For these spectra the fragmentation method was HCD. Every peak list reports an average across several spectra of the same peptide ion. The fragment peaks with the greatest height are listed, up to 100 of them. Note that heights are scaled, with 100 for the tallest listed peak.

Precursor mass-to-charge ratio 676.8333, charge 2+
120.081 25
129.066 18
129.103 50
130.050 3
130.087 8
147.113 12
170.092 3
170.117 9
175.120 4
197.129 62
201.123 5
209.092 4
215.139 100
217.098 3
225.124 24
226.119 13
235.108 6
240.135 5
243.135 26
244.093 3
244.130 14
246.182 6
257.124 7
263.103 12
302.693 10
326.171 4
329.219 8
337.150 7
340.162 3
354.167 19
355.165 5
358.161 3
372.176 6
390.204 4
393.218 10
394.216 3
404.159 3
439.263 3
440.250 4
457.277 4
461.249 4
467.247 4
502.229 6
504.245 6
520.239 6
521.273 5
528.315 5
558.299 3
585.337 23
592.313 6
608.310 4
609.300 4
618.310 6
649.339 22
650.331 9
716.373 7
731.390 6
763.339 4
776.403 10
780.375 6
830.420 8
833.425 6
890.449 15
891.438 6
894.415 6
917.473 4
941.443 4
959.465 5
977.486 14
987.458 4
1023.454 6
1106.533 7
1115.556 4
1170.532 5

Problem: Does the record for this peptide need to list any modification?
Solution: No, nothing to report.

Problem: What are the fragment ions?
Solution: 175.120 = y1, 390.204 = y3, 461.249 = y4, 608.310 = y5, 776.403 = y7, 833.425 = y8, 890.449 = y9, 977.486 = y10, 263.103 = b2, 520.239 = b5, 959.465 = y10-18, 502.229 = b5-18, 235.108 = a2, 120.081 = imm F, 891.438 = y9 M+1

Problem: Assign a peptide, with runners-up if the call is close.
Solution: FDLSGGPAFASQR [0.99]

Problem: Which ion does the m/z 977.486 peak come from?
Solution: The m/z 977.486 peak is y10, meaning the last 10 residues (SGGPAFASQR), charge 1+.

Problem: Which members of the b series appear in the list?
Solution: b2 and b5.